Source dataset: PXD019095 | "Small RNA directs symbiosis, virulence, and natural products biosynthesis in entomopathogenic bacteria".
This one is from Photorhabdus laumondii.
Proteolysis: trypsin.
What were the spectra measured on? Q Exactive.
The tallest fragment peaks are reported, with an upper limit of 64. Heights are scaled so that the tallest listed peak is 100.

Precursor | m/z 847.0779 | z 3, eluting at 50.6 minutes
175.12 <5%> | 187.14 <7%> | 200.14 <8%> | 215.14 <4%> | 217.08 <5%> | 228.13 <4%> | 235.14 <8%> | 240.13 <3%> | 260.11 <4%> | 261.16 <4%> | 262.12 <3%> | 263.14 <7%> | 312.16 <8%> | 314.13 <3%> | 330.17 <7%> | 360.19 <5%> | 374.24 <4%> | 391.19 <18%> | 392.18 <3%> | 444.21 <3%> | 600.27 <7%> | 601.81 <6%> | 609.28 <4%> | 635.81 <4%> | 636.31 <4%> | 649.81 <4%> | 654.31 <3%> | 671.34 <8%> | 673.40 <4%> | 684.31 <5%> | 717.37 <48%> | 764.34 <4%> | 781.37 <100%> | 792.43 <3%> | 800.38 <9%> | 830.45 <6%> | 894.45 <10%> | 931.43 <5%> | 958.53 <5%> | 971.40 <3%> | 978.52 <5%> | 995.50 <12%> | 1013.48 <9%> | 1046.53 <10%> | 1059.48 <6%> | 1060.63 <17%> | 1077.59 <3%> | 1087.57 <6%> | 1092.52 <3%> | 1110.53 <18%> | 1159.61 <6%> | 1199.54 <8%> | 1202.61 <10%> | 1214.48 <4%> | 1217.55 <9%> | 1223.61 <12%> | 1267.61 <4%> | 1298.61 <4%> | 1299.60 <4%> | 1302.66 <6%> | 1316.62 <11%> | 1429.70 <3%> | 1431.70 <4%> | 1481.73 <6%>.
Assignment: AKEDNIEMQGTVLDTLPNTM[+15.9949]FR
Assignment confidence: confident
Chemical formula: C107H175N29O38S2
Explained intensity: 73%
Source protein: Translation initiation factor IF-1 (infA, P65114)
Neutral mass: 2538.212 Da
Explained peaks:
y6: 781.37
y6-64: 717.37
y6^2+: 391.19
y9: 1110.53
y10: 1223.61
y8: 995.50
b12: 1316.62
y9-64: 1046.53
y7: 894.45
b11: 1217.55
b7: 800.38
b6: 671.34
b11-18: 1199.54
b2: 200.14
b3-17: 312.16
b11-18^2+: 600.27
int LDT: 330.17
int TL-28: 187.14
y10-64: 1159.61
y7-64: 830.45
b9: 1059.48
y5: 684.31
y1: 175.12
int DT: 217.08
b12-18^2+: 649.81
b11^2+: 609.28
int TL: 215.14
y6-17: 764.34
int MQ: 260.11
b12-18 M+1: 1299.60
int NI: 228.13
b12-18: 1298.61
y9-18: 1092.52
b6-17: 654.31
b13: 1429.70
b7-17^2+: 392.18
b4: 444.21
Likely co-fragmented peptide: VYESQEDAVDAILGGK [z=2] - y3 261.16, b2 263.14, y4 374.24, y7 673.40, y10 958.53, y11 1087.57, y13 1302.66, y14 1431.70